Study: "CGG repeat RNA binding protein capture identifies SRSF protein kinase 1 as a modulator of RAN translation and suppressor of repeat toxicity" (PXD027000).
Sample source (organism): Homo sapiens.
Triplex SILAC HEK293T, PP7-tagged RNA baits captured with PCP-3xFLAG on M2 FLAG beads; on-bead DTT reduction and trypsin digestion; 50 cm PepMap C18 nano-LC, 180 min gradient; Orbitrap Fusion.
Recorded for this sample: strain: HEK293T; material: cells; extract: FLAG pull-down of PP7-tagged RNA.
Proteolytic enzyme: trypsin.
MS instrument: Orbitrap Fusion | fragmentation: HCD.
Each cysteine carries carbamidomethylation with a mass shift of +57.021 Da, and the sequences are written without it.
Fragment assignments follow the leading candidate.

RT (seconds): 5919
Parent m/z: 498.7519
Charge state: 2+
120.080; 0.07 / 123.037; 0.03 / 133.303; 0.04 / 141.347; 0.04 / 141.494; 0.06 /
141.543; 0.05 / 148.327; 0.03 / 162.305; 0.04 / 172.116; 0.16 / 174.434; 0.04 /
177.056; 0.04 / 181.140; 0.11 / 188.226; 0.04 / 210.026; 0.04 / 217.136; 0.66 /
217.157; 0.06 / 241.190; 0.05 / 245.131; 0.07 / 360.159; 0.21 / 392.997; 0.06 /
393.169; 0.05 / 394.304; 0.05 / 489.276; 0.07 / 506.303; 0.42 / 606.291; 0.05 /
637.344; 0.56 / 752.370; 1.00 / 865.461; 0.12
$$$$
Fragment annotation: {"181.14": "y1+", "506.30": "y4+", "637.34": "y5+", "752.37": "y6+", "865.46": "y7+", "245.13": "b2+", "360.16": "b3+", "489.28": "y4-NH3+", "217.14": "a2+"}
Proposed sequence: MIDMPVER(+6) (confident)
PTMs: a heavy SILAC label on R8
Calculated monoisotopic mass: 995.4876 Da